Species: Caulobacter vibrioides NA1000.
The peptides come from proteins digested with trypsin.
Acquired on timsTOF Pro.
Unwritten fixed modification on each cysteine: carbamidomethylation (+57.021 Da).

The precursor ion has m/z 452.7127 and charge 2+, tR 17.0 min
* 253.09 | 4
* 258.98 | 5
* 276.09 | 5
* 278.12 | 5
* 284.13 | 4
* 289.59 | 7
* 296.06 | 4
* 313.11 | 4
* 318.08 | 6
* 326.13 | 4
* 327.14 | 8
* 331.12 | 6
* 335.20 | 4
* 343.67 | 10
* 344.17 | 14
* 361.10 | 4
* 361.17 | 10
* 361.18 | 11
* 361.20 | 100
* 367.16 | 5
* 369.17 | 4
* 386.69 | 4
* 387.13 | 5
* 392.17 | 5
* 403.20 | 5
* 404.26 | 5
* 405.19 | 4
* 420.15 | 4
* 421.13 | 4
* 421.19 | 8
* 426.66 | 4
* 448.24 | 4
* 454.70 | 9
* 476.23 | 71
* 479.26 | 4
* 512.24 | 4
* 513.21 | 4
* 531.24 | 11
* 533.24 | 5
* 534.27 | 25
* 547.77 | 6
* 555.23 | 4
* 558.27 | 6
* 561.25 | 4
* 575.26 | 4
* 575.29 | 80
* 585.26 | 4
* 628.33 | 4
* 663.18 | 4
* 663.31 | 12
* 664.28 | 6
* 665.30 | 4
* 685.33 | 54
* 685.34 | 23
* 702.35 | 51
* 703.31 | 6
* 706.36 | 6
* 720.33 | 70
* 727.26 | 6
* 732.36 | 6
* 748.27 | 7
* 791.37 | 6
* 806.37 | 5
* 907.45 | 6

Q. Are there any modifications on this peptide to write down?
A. No, there is none to report.

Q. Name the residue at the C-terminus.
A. Arginine [R].

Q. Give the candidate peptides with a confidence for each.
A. SPGEIMDR (98%)

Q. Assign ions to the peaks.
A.
ion	m/z
y3	421.19
y4	534.27
y5	663.31
y6-NH3	703.31
y6	720.33